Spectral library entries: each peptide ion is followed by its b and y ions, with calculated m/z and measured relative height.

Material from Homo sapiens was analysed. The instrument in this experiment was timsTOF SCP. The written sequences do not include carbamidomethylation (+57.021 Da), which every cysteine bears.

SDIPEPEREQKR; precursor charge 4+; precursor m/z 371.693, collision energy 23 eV
303.214(100) y2
316.150(82) b3
423.233(100) y6^2
471.759(86) y7^2
536.281(92) y8^2
560.315(36) y4
584.807(62) y9^2

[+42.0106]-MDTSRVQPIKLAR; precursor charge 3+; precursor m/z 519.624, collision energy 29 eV
246.156(11) y2
289.085(27) b2
300.713(16) y5^2
317.137(19) b5^2
349.240(22) y6^2
359.240(32) y3
390.133(10) b3
430.700(18) b7^2
462.803(12) y8^2
479.227(4) b8^2
487.335(100) y4
535.769(9) b9^2
540.854(13) y9^2
584.370(39) y10^2
599.816(10) b10^2
600.419(12) y5
633.266(31) b5
634.893(71) y11^2
656.358(11) b11^2
691.877(5) b12^2
692.407(92) y12^2
697.472(75) y6
732.334(21) b6
825.531(6) y7
860.393(30) b7
924.599(9) y8
957.446(8) b8

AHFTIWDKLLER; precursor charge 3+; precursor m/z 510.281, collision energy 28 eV
304.162(65) y2
356.172(100) b3
387.229(62) y6^2
417.246(96) y3
457.219(59) b4
500.256(68) b8^2
530.330(55) y4
556.798(63) b9^2
570.303(41) b5
587.335(54) y9^2
658.425(55) y5
660.869(59) y10^2
729.399(72) y11^2
756.383(84) b6
773.452(39) y6
959.531(47) y7
1072.615(17) y8

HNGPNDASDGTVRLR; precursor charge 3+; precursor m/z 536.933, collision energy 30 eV
252.109(67) b2
351.224(99) y6^2
408.738(100) y7^2
487.773(76) y9^2
635.253(55) b6
679.345(63) y13^2
736.366(85) y14^2

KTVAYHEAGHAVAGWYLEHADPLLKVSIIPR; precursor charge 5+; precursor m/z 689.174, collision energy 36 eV
230.150(34) b2
272.172(43) y2
385.256(45) y3
400.255(21) b4
406.771(29) y7^2
415.214(32) b7^2
450.732(28) b8^2
498.340(20) y4
547.773(64) b10^2
563.319(23) b5
568.382(33) y10^2
583.291(29) b11^2
585.372(100) y5
625.895(25) y11^2
632.825(53) b12^2
661.414(27) y12^2
668.344(22) b13^2
684.440(58) y6
696.855(34) b14^2
729.943(9) y13^2
789.894(7) b15^2
794.464(16) y14^2
812.535(18) y7
871.426(30) b16^2
900.457(9) b8
925.619(24) y8
932.538(16) y16^2
957.479(18) b9
1038.703(16) y9
1135.756(13) y10
1165.575(4) b11
1250.783(21) y11

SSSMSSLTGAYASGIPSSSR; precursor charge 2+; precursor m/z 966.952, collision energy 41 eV
393.144(24) b4
480.176(30) b5
533.268(100) y5
646.352(13) y6
680.292(4) b7
703.373(38) y7
781.340(18) b8
790.405(17) y8
861.442(25) y9
909.398(5) b10
1024.506(20) y10
1095.543(20) y11
1143.499(4) b12
1152.564(4) y12
1230.531(5) b13
1253.612(10) y13

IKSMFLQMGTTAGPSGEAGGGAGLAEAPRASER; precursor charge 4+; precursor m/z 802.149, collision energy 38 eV
304.162(51) y2
329.218(44) b3
391.194(37) y3
393.714(100) y7^2
460.259(44) b4
462.231(34) y4
493.754(53) y9^2
578.807(48) y11^2
607.327(71) b5
614.326(57) y12^2
642.836(71) y13^2
671.347(60) y14^2
699.858(69) y15^2
720.411(8) b6
735.376(74) y16^2
799.898(71) y17^2
804.400(49) b16^2
828.408(48) y18^2
848.470(17) b7
868.921(59) b17^2
871.924(46) y19^2
920.451(47) y20^2
932.950(32) b19^2
948.962(85) y21^2
984.480(42) y22^2
1035.004(50) y23^2
1054.001(65) b23^2
1085.528(18) y24^2
1110.543(46) b24^2
1137.579(24) b10
1366.686(54) b13

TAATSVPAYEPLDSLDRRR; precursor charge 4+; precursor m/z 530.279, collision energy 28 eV
244.129(94) b3
331.220(33) y2
345.177(97) b4
401.736(100) y6^2
432.209(25) b5
487.321(43) y3
515.791(81) y8^2
531.277(48) b6
564.318(79) y9^2
602.348(63) y4
628.839(58) y10^2
710.371(79) y11^2
745.889(29) y12^2
794.416(66) y13^2

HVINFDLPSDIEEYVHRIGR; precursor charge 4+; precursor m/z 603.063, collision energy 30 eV
350.219(43) b3
464.262(24) b4
515.283(100) y8^2
579.804(57) y9^2
611.330(46) b5
636.346(48) y10^2
638.385(20) y5
693.860(75) y11^2
726.357(69) b6
737.376(57) y12^2
737.453(63) y6
785.902(29) y13^2
839.441(43) b7

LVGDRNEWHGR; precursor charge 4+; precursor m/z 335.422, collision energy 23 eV
232.140(76) y2
369.199(100) y3
477.736(82) y7^2
535.250(98) y8^2
555.279(74) y4
563.760(85) y9^2
684.321(58) y5
798.364(66) y6

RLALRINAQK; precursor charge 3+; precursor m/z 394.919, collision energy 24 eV
305.711(54) b5^2
341.230(40) b3
362.253(100) b6^2
419.275(57) b7^2
454.314(43) b4
454.793(38) b8^2
518.822(47) b9^2

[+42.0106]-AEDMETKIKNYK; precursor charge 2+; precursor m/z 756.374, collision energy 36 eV
310.176(55) y2
358.124(100) b3
424.219(33) y3
489.165(53) b4
552.314(83) y4
618.208(9) b5
665.398(51) y5
719.255(48) b6
793.493(32) y6
894.541(10) y7
1023.583(41) y8
1202.572(29) b10

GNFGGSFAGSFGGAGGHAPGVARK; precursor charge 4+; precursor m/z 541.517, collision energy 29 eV
303.214(29) y2
314.200(32) y6^2
319.140(30) b3
418.248(27) y8^2
433.183(38) b5
475.270(41) y10^2
510.789(60) y11^2
520.215(21) b6
530.341(20) y5
539.299(61) y12^2
567.810(100) y13^2
627.394(74) y6
684.860(25) y15^2
698.431(56) y7
713.371(55) y16^2
738.321(29) b8
748.889(7) y17^2
835.490(41) y8
949.533(30) y10

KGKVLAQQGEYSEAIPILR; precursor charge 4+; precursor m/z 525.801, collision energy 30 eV
249.674(59) y4^2
288.203(44) y2
401.287(33) y3
406.255(34) y7^2
413.287(37) b4
498.340(100) y4
520.298(51) b10^2
526.371(30) b5
595.824(52) y10^2
597.408(34) b6
601.830(41) b11^2
611.424(21) y5
624.335(12) y11^2
645.346(38) b12^2
682.461(54) y6
709.867(33) b13^2
725.467(16) b7
745.386(56) b14^2
811.504(33) y7
853.525(44) b8
910.547(31) b9